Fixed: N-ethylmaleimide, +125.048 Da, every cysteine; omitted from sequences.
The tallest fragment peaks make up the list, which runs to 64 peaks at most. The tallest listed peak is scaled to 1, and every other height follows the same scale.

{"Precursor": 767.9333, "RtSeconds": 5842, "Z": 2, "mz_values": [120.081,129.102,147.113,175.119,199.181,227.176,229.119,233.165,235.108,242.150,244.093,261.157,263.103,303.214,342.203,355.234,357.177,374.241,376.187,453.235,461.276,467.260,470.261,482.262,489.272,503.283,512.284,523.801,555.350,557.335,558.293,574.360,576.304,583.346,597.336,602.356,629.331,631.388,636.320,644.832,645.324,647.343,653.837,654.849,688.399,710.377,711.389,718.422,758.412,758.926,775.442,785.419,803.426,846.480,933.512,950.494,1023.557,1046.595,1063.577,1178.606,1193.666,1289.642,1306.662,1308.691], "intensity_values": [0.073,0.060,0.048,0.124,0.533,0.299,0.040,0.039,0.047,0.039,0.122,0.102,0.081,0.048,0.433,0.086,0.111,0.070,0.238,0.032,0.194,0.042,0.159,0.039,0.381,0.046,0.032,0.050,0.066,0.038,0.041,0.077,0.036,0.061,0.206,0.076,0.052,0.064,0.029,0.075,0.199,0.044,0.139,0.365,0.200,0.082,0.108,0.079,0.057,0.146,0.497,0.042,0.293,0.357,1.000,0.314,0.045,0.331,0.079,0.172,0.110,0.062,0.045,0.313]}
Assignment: LIDFLSAGSTNLKR (0.99)
Molecular formula: C68H115N19O21; Bond coverage: 11 of 13; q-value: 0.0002; Neutral mass: 1533.852 Da
Interpreted peaks:
120.081,F immonium
175.119,y1
199.181,a2
227.176,b2
229.119,ID internal
235.108,DF-CO internal
263.103,DF internal
303.214,y2
342.203,b3
376.187,IDF internal
461.276,a4
467.260,y9 2+
489.272,b4
523.801,y10 2+
574.360,a5
597.336,y11 2+
602.356,b5
631.388,y5
654.849,y12 2+
711.389,y13 2+
718.422,y6
758.412,y7-NH3
758.926,precursor-H2O 2+
775.442,y7
846.480,y8
933.512,y9
1046.595,y10
1193.666,y11
1308.691,y12
Further peaks fit a co-eluting peptide: LLQDLFNGKELNK/2 at m/z 766.43, with y1 147.113, y2 261.157, b3 355.234, y3 374.241, b4 470.261, y4 503.283, b5 583.346, y6 688.399

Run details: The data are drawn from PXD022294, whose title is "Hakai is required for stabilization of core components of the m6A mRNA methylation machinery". Organism: Drosophila melanogaster. Experimental condition: strain: S2R+; material: cells; silac mix: Hakai knockdown (heavy) vs lacZ control knockdown (light), forward. enzyme=trypsin. The instrument was Q Exactive Plus, and the fragmentation method was HCD.